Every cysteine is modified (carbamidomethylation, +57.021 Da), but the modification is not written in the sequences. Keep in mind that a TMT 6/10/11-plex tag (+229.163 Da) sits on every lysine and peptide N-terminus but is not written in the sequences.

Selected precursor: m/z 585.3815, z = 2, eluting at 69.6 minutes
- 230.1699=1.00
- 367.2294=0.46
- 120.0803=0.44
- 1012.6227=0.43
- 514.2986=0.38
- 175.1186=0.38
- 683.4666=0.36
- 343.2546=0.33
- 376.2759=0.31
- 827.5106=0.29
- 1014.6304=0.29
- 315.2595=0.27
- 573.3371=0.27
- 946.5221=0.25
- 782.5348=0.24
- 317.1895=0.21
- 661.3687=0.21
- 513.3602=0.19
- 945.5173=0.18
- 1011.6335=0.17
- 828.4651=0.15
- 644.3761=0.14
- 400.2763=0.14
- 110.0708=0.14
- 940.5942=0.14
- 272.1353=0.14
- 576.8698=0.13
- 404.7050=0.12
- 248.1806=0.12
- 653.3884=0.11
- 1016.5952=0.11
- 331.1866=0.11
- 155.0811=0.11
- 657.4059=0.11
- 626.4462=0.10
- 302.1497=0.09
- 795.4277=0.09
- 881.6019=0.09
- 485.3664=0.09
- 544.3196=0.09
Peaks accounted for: 175.1186 is y1 | 230.1699 is whole tag | 272.1353 is y2-17 | 315.2595 is a1 | 343.2546 is b1 | 400.2763 is b2 | 485.3664 is a3 | 513.3602 is b3 | 544.3196 is y5 | 576.8698 is parent-17(2+) | 626.4462 is b4 | 657.4059 is y6 | 683.4666 is b5 | 782.5348 is b6 | 827.5106 is y8 | 881.6019 is b7
Best match: LGIIGVVNR
Match confidence: 0.99
PTMs: only the fixed ones | Mass error: -0.9 ppm | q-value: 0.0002 | Observed mass: 1168.748 Da

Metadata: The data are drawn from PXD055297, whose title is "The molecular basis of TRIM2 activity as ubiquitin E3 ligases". The study covers Homo sapiens and Mus musculus. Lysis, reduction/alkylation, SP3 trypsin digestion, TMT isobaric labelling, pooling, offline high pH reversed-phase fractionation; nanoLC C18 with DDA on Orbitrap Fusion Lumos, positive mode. The digesting enzyme was trypsin. MS2 fragmentation method: HCD.